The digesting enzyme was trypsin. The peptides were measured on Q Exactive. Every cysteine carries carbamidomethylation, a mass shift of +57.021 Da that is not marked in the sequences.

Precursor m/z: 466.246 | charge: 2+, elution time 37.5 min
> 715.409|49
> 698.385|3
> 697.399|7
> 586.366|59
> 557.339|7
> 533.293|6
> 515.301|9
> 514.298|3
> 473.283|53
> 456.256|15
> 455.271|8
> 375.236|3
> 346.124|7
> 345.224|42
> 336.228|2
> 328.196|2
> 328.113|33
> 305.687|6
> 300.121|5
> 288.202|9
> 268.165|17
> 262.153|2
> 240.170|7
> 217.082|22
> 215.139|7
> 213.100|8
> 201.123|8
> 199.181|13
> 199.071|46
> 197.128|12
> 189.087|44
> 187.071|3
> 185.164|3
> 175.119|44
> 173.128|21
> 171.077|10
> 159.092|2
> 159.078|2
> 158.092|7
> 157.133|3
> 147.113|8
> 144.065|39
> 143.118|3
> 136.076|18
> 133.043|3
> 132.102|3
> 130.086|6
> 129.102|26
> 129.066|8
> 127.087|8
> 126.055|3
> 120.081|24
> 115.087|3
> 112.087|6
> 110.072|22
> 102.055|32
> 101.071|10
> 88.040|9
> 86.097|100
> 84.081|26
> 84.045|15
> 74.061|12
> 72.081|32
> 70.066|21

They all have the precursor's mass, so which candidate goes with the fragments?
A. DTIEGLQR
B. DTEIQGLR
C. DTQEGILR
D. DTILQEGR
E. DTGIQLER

Best fit: B

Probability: 0.99
Peak labels: imm. L/I at 86.10; y(5) at 586.37; y(4) at 473.28; y(6) at 715.41; b(2)-H2O at 199.07; y(1) at 175.12; a(2) at 189.09; y(3) at 345.22; b(3)-H2O at 328.11; imm. E at 102.06; b(2) at 217.08; y(4)-NH3 at 456.26; imm. E-H2O at 84.05; imm. T at 74.06; imm. Q at 101.07; a(1) at 88.04; y(2) at 288.20; y(4)-H2O at 455.27; b(3) at 346.12; y(1)-NH3 at 158.09; y(6)-H2O at 697.40; imm. R-NH3 at 112.09; y(6)-NH3 at 698.39; y(3)-NH3 at 328.20